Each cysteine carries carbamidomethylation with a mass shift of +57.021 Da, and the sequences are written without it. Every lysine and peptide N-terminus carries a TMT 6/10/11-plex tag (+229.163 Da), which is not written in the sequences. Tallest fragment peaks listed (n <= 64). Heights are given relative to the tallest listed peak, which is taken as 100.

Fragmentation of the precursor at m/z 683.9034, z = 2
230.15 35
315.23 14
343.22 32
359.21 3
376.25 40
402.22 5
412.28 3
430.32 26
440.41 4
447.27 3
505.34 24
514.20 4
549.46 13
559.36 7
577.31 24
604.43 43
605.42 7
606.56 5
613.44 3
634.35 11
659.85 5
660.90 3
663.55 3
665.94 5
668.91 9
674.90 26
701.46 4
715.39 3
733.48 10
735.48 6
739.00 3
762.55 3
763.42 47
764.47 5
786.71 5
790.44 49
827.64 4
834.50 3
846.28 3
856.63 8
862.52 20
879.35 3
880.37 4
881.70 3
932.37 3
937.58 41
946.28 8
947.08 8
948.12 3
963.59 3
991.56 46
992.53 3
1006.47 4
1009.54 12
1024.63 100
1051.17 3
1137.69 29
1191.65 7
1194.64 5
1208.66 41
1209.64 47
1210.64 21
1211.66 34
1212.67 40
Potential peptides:
1. LSFGEVEK	99%
Modified residues: only the fixed ones; Formula: C57[13C]8H105N11[15N]2O18; Calculated monoisotopic mass: 1365.7910 Da; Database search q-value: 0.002; Protein: E3 ubiquitin-protein ligase UBR4 (UBR4, Q5T4S7); Peptide ends: one end was not made by the enzyme
Peak assignments:
315.23	a1
343.22	b1
359.21	y1-NH3
376.25	y1
402.22	a2
412.28	b2-H2O
430.32	b2
505.34	y2
549.46	a3
559.36	b3-H2O
577.31	b3
604.43	y3
605.42	y3 13C
634.35	b4
674.90	parent-H2O 2+
715.39	y4-H2O
733.48	y4
735.48	a5
763.42	b5
764.47	b5 13C
790.44	y5
834.50	a6
862.52	b6
937.58	y6
963.59	a7
991.56	b7
992.53	b7 13C
1006.47	y7-H2O
1024.63	y7

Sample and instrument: Species of origin: Homo sapiens. The sample: run type: fraction series; strain: Jurkat; material: cells; health: T-cell acute lymphoblastic leukemia cell line; time: 4 hours; tmt channels: vehicle (DMSO) x3, ALV1 1 µM, ALV2 1 µM; fraction: 3. Proteins were cut into peptides with trypsin. Acquisition details: instrument Orbitrap Fusion Lumos, fragmentation CID. Fragment m/z values are accurate only to about 0.5.